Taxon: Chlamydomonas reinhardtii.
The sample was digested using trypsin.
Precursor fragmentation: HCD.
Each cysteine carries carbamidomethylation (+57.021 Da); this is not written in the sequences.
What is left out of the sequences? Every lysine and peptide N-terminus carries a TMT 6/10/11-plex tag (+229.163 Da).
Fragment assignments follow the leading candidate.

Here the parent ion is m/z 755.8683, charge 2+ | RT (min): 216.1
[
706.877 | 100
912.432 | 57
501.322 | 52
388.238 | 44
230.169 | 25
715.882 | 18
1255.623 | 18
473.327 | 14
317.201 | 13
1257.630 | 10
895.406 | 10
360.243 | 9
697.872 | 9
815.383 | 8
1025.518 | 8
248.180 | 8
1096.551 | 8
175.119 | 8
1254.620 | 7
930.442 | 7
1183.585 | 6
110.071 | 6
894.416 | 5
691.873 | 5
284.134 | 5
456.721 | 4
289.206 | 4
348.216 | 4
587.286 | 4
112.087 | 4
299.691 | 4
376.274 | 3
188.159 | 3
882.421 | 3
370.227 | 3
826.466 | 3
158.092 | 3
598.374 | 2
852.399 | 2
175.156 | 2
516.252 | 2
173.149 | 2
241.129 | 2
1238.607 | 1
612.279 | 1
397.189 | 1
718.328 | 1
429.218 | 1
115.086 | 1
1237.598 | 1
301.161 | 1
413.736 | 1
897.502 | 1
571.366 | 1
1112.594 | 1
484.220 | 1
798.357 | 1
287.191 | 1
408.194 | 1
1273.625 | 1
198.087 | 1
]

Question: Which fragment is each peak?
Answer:
706.877  prec-H3PO4++
912.432  y10-H3PO4
501.322  b3
388.238  b2
230.169  cleaved tag
473.327  a3
317.201  b1
360.243  a2
815.383  y9-H3PO4
1025.518  y11-H3PO4
1096.551  y12-H3PO4
175.119  y1
456.721  y10-H3PO4++
289.206  a1
587.286  y7-H3PO4
112.087  immonium R-NH3
370.227  b2-H2O
826.466  b6
158.092  y1-NH3
598.374  b4
516.252  y6-H3PO4
397.189  PPMA internal
718.328  y8-H3PO4
429.218  y5-H3PO4
301.161  y3-H3PO4
897.502  b7
1112.594  b10
484.220  PPMAS internal
408.194  y9-H3PO4++

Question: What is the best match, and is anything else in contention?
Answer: {"SALPPMASGAGS[Phospho]R": "98%"}

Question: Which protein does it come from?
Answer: Cilia- and flagella-associated protein 69 ARM repeats domain-containing protein (CHLRE_03g168200v5, A0A2K3DWV9), residues 342 to 354.